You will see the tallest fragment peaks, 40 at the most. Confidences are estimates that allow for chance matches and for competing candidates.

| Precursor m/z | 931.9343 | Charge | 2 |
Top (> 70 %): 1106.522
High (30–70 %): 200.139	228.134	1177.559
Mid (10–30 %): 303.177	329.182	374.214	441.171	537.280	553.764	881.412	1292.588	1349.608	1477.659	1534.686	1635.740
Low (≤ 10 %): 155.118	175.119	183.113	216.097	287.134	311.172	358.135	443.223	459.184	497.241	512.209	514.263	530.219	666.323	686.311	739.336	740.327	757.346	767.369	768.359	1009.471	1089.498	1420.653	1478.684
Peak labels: 175.119 (y1 +R) | 303.177 (y3 +GA) | 374.214 (y4 +A) | 537.280 (y5 +Y) | 666.323 (y6 +E) | 767.369 (y7 +T) | 881.412 (y8 +N) | 1009.471 (y9 +Q) | 1106.522 (y10 +P) | 553.764 (y10++) | 1177.559 (y11 +A) | 1292.588 (y12 +D) | 1349.608 (y13 +G) | 1420.653 (y14 +A) | 1477.659 (y15 +G) | 739.336 (y15++) | 1534.686 (y16 +G) | 1635.740 (y17 +T) | 228.134 (b2 +NI) | 329.182 (b3 +T) | 443.223 (b5 +GG) | 514.263 (b6 +A) | 686.311 (b8 +GD) | 757.346 (b9 +A) | 1089.498 (y10-NH3) | 311.172 (b3-H2O) | 740.327 (b9-NH3) | 200.139 (a2) | 216.097 (int. NT) | 287.134 (int. TGGA)
ID: NITGGAGDAPQNTEYAGAR
Assignment confidence: 99%
PTMs: none; Elemental formula: C76H119N25O30; Monoisotopic mass: 1861.8555 Da; Species: Paracoccus denitrificans

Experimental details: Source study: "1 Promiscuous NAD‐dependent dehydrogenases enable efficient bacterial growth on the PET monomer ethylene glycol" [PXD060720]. The sample material stems from Paracoccus denitrificans SD1. Recorded for this sample: material: cells. Digest: trypsin. Acquisition: HCD on Orbitrap Exploris 480.